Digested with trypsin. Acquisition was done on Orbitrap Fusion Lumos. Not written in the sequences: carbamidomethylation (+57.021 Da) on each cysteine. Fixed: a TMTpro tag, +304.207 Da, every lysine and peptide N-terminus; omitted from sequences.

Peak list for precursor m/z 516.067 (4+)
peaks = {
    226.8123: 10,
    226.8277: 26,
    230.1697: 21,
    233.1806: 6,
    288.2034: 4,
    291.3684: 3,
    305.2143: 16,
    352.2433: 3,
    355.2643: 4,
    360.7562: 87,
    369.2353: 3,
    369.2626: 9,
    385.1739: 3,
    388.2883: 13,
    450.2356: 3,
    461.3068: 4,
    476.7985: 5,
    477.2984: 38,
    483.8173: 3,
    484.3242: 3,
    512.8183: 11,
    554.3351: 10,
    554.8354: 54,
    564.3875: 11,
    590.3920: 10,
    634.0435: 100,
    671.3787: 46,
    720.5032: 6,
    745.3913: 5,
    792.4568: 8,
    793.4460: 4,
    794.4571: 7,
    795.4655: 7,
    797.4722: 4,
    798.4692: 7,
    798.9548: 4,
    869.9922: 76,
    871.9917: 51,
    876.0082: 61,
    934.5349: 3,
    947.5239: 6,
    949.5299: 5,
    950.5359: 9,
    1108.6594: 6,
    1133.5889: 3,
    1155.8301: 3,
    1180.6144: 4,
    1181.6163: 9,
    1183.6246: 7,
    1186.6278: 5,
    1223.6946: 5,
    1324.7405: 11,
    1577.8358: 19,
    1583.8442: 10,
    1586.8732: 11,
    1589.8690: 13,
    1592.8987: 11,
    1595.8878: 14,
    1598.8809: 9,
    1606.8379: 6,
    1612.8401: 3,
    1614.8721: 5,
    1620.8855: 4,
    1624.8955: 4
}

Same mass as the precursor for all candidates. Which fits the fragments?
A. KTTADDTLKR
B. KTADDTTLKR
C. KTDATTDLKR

C.

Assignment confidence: very strong
Marked peaks:
y3 2+ 360.7562
y7 2+ 554.8354
b7 2+ 671.3787
b3 2+ 477.2984
whole tag 305.2143
b4 2+ 512.8183
y9 1324.7405
b5-H2O 2+ 554.3351
y2-NH3 590.3920
b1 2+ 369.2626
y7 1108.6594
y3 720.5032
y8 1223.6946
y3-NH3 2+ 352.2433